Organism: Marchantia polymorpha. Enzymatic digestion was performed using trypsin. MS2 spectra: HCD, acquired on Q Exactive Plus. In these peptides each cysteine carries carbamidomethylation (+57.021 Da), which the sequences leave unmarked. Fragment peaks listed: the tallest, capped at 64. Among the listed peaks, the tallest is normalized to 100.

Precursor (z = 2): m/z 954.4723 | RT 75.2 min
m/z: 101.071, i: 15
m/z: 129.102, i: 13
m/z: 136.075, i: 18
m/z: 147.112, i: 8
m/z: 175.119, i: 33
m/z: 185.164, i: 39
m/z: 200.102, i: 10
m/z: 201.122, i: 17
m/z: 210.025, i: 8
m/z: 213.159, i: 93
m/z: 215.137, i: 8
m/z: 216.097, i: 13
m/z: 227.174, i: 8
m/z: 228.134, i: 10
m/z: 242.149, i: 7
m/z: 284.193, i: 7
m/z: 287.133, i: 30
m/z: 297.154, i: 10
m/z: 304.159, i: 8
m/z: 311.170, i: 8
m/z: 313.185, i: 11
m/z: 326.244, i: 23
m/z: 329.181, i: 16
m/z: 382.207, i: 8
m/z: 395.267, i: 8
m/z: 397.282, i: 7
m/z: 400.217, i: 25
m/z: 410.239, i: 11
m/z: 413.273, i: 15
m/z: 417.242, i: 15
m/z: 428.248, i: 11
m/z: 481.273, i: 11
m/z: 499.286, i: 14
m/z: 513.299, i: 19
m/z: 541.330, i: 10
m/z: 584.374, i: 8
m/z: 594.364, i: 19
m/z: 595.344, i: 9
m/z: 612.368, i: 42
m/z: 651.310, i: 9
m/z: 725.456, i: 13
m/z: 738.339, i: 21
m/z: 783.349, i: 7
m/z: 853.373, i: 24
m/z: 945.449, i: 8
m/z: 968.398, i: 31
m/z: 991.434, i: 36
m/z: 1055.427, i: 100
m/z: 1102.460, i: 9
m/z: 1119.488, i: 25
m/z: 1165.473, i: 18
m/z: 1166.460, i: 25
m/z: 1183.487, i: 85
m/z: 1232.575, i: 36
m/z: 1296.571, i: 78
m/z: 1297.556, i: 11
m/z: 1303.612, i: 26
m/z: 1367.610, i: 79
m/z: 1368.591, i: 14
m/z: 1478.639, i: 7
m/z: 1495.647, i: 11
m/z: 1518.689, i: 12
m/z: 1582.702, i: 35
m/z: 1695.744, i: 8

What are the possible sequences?
VLLSQALQSDDSSM[+15.9949]LER
How sure: 99%

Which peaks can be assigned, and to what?
101.071 immonium Q, 175.119 y1, 185.164 a2, 200.102 QA internal, 201.122 LS internal, 213.159 b2, 216.097 SQ internal, 227.174 LL internal, 242.149 LQ internal, 287.133 y2-NH3, 304.159 y2, 311.170 LSQ-H2O internal, 313.185 QAL internal, 326.244 b3, 329.181 LSQ internal, 395.267 b4-H2O, 400.217 y3-NH3, 413.273 b4, 417.242 y3, 541.330 b5, 584.374 a6, 594.364 b6-H2O, 595.344 b6-NH3, 612.368 b6, 651.310 y5, 725.456 b7, 738.339 y6, 783.349 y14-NH3^2+, 853.373 y7, 945.449 p-H2O^2+, 968.398 y8, 991.434 y9-CH4SO, 1055.427 y9, 1119.488 y10-CH4SO, 1165.473 y10-H2O, 1166.460 y10-NH3, 1183.487 y10, 1232.575 y11-CH4SO, 1296.571 y11, 1303.612 y12-CH4SO, 1367.610 y12, 1478.639 y13-NH3, 1495.647 y13, 1518.689 y14-CH4SO, 1582.702 y14